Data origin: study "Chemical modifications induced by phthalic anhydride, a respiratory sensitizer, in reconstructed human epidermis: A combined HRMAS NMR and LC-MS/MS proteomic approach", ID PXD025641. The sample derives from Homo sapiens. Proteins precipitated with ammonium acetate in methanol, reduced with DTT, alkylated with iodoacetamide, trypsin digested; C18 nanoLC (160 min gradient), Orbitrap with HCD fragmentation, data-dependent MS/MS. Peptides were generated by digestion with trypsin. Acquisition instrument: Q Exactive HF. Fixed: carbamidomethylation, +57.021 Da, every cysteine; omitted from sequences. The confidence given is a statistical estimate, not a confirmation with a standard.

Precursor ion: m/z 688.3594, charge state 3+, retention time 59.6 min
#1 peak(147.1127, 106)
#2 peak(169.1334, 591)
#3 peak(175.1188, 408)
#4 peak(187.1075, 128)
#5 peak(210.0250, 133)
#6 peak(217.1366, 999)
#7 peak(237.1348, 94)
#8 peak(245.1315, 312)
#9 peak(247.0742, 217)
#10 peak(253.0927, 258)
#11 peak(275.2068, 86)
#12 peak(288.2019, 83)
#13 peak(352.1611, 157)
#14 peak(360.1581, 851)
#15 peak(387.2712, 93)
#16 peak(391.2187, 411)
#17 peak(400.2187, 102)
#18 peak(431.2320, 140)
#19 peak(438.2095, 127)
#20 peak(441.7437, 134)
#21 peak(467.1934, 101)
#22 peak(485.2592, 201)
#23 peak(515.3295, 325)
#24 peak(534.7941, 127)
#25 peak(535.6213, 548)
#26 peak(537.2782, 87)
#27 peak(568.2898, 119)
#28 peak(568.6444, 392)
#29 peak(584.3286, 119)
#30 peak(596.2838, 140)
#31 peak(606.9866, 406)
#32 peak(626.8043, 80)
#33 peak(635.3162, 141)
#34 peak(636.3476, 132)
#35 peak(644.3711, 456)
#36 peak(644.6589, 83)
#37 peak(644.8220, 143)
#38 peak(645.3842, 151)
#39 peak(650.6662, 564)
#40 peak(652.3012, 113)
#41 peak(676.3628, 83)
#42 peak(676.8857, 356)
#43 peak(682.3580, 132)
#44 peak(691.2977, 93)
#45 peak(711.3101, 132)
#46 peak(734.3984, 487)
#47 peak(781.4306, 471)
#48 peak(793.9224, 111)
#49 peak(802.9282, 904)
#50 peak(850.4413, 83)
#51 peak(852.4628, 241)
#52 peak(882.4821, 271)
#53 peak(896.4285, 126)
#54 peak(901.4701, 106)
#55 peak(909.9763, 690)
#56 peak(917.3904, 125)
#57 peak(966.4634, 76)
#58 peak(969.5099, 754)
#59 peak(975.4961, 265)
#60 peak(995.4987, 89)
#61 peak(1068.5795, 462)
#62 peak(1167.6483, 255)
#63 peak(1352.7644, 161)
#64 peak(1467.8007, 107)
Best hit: no peptide assigned
Measured neutral mass: 2062.056 Da